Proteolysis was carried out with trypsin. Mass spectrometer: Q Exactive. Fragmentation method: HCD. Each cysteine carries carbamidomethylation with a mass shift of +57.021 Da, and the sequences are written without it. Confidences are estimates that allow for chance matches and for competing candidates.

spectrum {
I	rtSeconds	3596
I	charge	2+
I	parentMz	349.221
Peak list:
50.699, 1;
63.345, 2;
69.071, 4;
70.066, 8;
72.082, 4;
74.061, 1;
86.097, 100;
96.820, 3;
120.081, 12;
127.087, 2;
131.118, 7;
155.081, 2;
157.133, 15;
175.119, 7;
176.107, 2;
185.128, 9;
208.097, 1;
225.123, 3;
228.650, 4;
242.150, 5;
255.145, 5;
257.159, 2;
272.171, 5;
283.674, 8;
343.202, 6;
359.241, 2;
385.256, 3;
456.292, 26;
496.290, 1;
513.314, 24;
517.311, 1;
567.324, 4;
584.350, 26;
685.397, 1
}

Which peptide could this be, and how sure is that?
1) IAGPLAR (confidence 98%)

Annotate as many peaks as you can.
70.066	imm(P)
86.097	imm(L/I)
127.087	internal-GP-CO
155.081	internal-GP
157.133	a2
175.119	y1
185.128	b2
228.650	y4 2+
242.150	b3
257.159	y5 2+
359.241	y3
456.292	y4
496.290	y5-NH3
513.314	y5
567.324	y6-NH3
584.350	y6